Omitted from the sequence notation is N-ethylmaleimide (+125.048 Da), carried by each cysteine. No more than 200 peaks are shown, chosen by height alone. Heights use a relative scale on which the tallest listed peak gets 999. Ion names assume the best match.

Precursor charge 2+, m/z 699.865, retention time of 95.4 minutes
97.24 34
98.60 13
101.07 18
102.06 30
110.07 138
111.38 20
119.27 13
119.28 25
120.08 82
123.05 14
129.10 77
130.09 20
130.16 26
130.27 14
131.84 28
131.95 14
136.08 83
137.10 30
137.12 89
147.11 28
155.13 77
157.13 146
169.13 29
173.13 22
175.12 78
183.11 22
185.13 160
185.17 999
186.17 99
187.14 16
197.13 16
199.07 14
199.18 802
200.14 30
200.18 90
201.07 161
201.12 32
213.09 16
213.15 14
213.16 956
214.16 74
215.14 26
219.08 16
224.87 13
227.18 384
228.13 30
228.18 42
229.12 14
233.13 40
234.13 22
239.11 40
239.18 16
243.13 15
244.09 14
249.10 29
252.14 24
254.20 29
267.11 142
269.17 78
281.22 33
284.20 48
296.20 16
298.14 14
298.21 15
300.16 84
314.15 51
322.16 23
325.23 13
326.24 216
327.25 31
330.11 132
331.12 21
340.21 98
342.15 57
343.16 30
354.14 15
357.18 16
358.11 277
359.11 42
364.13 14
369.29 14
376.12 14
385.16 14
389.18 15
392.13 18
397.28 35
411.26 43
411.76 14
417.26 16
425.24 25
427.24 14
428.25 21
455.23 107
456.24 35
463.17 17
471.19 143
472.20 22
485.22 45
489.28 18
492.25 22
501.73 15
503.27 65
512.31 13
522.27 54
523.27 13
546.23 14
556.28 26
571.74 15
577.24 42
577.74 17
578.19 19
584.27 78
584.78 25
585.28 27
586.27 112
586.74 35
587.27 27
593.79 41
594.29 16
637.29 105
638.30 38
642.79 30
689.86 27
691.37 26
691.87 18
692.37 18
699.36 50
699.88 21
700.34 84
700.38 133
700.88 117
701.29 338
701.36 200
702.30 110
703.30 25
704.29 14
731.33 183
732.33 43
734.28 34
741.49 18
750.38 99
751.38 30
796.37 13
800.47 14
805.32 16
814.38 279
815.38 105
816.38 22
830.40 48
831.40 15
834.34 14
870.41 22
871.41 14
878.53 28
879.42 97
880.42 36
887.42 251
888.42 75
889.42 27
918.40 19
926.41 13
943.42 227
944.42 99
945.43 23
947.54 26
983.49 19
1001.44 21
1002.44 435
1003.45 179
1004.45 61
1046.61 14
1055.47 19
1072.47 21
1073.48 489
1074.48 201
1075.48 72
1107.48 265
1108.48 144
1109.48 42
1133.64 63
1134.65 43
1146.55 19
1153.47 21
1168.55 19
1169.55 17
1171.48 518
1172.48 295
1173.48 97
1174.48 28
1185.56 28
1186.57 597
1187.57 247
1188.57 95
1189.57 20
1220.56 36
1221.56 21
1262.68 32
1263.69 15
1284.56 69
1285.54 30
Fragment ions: 155.13 y1, 269.17 y2, 340.21 y3, 503.27 y4, 731.33 y5, 830.40 y6, 887.42 y7, 1002.44 y8, 501.73 y8^2+, 1073.48 y9, 1186.57 y10, 593.79 y10^2+, 213.16 b2, 326.24 b3, 397.28 b4, 512.31 b5, 137.12 y1-H2O, 252.14 y2-NH3, 1055.47 y9-H2O, 1168.55 y10-H2O, 185.17 a2, 369.29 a4, 157.13 internal-LA-CO, 185.13 internal-LA, 244.09 internal-ADG, 284.20 internal-VLA, 300.16 internal-LAD, 343.16 internal-ADGV, 357.18 internal-LADG, 364.13 internal-CY-CO, 385.16 internal-GVC, 392.13 internal-CY, 463.17 internal-CYA, 136.08 immonium Y, 186.17 a2 iso1, 214.16 b2 iso1, 327.25 b3 iso1, 594.29 y10^2+ iso1, 732.33 y5 iso1, 831.40 y6 iso1, 888.42 y7 iso1, 889.42 y7 iso2, 1003.45 y8 iso1, 1004.45 y8 iso2, 1074.48 y9 iso1, 1075.48 y9 iso2, 1169.55 y10-H2O iso1, 1187.57 y10 iso1, 1188.57 y10 iso2, 1189.57 y10 iso3
Call: LVLADGVCYANK[Label:13C(6)15N(2)]
Estimated confidence: 0.99
Close rivals: none
Modified residues: a heavy SILAC label on K12
Molecular formula: C56[13C]6H99N13[15N]2O19S
Calculated monoisotopic mass: 1397.7104 Da
Intensity explained: 43%
Bonds covered: 10 of 11
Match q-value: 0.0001
From protein: Granny smith, isoform F (grsm, A0A0C4FEI8)
Neutral mass: 1397.715 Da
Order not shown by the fragments: L1-V2

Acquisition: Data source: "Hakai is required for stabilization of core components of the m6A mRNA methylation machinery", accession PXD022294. Taxonomy: Drosophila melanogaster. Proteolysis was carried out with trypsin. These are HCD spectra acquired on Q Exactive Plus.